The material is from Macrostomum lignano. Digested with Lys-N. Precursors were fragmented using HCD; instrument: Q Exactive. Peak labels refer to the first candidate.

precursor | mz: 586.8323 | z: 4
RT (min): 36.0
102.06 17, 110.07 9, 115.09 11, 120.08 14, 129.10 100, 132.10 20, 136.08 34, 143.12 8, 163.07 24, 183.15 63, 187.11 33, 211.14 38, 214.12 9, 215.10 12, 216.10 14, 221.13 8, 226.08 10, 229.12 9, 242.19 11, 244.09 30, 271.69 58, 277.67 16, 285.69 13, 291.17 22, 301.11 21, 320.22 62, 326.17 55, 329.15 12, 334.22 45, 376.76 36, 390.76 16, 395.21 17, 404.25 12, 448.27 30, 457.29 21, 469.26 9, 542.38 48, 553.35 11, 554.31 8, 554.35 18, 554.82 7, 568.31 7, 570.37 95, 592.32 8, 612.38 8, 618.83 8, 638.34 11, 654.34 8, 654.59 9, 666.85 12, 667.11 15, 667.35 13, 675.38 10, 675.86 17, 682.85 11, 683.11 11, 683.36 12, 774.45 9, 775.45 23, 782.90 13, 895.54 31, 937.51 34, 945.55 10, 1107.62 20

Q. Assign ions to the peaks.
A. b(5) 570.37, internal PLD 326.17, a(5) 542.38, b(6)^2 334.22, immonium Y 136.08, y(8) 937.51, b(8) 895.54, b(8)^2 448.27, y(2) 163.07, y(3) 291.17, internal NEG 301.11, b(4) 457.29, y(10) 1107.62, y(12)^2 675.86, immonium E 102.06, b(7)^2 390.76, b(5)^2 285.69, y(12)-18^2+i 667.35, y(14)^2 782.90, internal DVN 329.15, y(12)-18^2 666.85, y(4) 404.25, b(5)-17 553.35, y(6) 675.38, y(7) 774.45, y(8)^2 469.26, y(10)^2 554.31, y(11)^2 618.83, y(16)^3 592.32

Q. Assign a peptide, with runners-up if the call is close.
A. KRTAIPLDVNEGIYVRDIKSG [near certain]

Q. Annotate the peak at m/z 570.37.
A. m/z 570.37, ion b(5), the first 5 residues (KRTAI), charge 1+.